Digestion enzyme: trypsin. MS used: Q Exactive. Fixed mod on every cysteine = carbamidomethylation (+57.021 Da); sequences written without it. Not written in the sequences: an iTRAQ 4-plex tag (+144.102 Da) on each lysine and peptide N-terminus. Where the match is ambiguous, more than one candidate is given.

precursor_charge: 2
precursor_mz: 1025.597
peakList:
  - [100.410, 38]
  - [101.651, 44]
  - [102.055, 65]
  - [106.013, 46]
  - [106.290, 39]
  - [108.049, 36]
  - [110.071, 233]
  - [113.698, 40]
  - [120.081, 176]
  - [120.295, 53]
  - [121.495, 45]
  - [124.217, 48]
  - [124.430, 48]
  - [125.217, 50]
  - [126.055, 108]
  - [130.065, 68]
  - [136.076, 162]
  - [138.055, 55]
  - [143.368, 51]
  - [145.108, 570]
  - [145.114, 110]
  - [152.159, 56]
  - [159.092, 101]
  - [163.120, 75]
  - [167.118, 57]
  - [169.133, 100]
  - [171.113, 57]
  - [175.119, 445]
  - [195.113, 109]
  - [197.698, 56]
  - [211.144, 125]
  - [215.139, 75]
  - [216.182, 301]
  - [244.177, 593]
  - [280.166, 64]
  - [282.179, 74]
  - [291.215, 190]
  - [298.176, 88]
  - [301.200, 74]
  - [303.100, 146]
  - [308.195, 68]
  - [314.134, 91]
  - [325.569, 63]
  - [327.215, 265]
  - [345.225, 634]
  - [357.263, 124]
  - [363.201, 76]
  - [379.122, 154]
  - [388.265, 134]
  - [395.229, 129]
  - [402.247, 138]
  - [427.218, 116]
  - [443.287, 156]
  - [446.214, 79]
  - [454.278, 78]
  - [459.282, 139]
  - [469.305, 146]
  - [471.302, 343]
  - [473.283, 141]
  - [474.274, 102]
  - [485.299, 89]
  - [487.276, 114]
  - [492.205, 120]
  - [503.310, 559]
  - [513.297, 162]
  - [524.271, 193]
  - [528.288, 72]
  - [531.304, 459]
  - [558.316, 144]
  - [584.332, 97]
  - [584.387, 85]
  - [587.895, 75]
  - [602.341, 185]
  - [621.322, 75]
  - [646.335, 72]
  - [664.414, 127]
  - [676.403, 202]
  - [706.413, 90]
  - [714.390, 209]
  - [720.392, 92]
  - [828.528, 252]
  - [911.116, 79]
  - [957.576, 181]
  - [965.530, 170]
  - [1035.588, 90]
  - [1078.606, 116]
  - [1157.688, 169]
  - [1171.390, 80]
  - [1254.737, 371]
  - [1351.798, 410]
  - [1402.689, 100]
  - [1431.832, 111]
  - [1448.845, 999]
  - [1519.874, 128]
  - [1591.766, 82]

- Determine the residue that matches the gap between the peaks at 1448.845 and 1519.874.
  That is a gap of 71.029, so it matches alanine (A) (residue mass 71.037).

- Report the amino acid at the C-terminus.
  Arginine (R)

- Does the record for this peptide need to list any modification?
  Modifications to report: none.

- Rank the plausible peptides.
  VTWAPPPSIELTNLLVR
ID confidence: almost certain, 99%

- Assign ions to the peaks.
  102.055	E immonium
145.108	tag ion
159.092	W immonium
167.118	int. PP-CO
175.119	y1
195.113	int. PP
215.139	int. LT
216.182	a1
244.177	b1
280.166	int. PSI-H2O
298.176	int. PSI
327.215	b2-H2O
345.225	b2
363.201	int. APPP
395.229	int. PPSI
427.218	int. PSIE
503.310	a3
513.297	b3-H2O
524.271	int. PPSIE
531.304	b3
584.332	b4-H2O
602.341	b4
621.322	int. PPPSIE
676.403	y12^2
828.528	y7
957.576	y8
1157.688	y10
1254.737	y11
1351.798	y12
1431.832	y13-NH3
1448.845	y13
1519.874	y14

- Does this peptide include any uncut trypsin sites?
  Zero missed sites.

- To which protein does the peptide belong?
  Fibronectin (Fn1, P11276), residues 1375 to 1391.

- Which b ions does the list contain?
  b1, b2, b3 and b4.

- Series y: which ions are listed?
  y1, y7, y8, y10, y11, y12, y13 and y14.